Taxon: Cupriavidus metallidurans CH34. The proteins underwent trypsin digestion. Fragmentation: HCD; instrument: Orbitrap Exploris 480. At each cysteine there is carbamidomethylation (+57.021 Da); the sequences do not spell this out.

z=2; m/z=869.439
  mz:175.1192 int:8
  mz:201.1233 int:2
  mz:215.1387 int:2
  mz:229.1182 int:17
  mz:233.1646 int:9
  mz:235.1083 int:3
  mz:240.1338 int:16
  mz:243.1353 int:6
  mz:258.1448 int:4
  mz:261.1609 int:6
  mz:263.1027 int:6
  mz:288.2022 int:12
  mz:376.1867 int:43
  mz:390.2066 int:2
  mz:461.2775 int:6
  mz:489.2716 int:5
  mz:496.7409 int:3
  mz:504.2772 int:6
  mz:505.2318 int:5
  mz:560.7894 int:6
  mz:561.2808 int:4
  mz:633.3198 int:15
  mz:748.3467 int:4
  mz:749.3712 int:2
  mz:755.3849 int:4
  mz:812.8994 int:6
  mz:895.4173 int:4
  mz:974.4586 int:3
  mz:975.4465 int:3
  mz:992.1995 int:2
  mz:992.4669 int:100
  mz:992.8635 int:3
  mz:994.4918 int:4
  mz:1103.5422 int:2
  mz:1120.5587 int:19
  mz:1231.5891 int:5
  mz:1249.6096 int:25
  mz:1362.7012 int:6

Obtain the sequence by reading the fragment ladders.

The precursor has m/z 869.439 and charge 2+, which gives a neutral mass of 1736.863 Da.

y series, C-terminal end first, starting from the mass of water plus a proton (19.018):
y1 175.1192: +156.1014 = R
y2 288.2022: +113.0830 = L/I
y4 504.2772: +216.0750 = a gap that fits D + T, or E + S (order open)
y5 633.3198: +129.0426 = E
y6 748.3467: +115.0269 = D
y7 895.4173: +147.0706 = F
y8 992.4669: +97.0496 = P
y9 1120.5587: +128.0918 = K
y10 1249.6096: +129.0509 = E
y11 1362.7012: +113.0916 = L/I
The last y ion falls 375.17 short of MH+, which corresponds to a gap of unknown composition

The b ions, taken from the N-terminus, build up from a proton (1.007):
b2 229.1182: +228.1109 = a gap that fits D + L/I, or E + V, or M + P (order open)
b3 376.1867: +147.0685 = F
b4 489.2716: +113.0849 = L/I

Result: [228.1109]FLEKPFDE[216.0750]LR, incomplete where a mass is shown. Mass does not tell L from I, so L stands for either.

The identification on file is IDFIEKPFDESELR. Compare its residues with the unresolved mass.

The gap of 228.1109 is ID, calculated 228.111.
The gap of 216.0750 is SE, calculated 216.075.
The whole peptide comes to 1736.862 Da, against 1736.863 measured.

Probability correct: 99%
Peaks accounted for:
y1	175.12
y2	288.20
y4	504.28
y5	633.32
y6	748.35
y7	895.42
y8	992.47
y8(2+)	496.74
y9	1120.56
y9(2+)	560.79
y10	1249.61
y11	1362.70
y12(2+)	755.38
y13(2+)	812.90
b2	229.12
b3	376.19
b4	489.27
y8-H2O	974.46
y8-NH3	975.45
y9-NH3	1103.54
y10-H2O	1231.59
a2	201.12
a4	461.28
int(IE-CO)	215.14
int(FI-CO)	233.16
int(DF-CO)	235.11
int(EK-H2O)	240.13
int(IE)	243.14
int(EK)	258.14
int(FI)	261.16
int(DF)	263.10
int(DFIE)	505.23